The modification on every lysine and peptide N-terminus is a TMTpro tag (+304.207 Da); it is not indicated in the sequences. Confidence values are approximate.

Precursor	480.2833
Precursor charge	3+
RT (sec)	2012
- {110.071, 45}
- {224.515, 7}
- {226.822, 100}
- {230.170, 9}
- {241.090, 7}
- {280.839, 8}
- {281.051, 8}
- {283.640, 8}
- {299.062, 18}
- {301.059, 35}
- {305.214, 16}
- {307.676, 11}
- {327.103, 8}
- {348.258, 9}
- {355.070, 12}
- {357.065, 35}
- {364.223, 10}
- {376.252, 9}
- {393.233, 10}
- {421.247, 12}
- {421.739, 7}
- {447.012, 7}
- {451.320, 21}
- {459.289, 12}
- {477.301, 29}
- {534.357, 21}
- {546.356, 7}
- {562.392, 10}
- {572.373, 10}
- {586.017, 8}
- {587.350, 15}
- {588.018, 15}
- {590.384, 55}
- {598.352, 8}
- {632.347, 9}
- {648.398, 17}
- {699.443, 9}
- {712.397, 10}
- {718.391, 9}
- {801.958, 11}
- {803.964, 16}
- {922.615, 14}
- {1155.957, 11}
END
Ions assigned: 110.071 is Imm-H; 305.214 is tag ion; 348.258 is a1; 364.223 is b4 2+; 376.252 is b1; 421.247 is b5 2+; 451.320 is y1; 459.289 is b2-H2O; 477.301 is b2; 534.357 is y2-CH4SO; 562.392 is a3; 572.373 is b3-H2O; 590.384 is b3; 598.352 is y2; 648.398 is y3-CH4SO; 712.397 is y3
Proposed peptide: ATLHNM(+15.99)K (confident)
Error: +1.5 ppm | Intensity explained: 42% | Cleavages seen: 6 of 6

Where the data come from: The protease used was trypsin. Spectra from Orbitrap Fusion Lumos.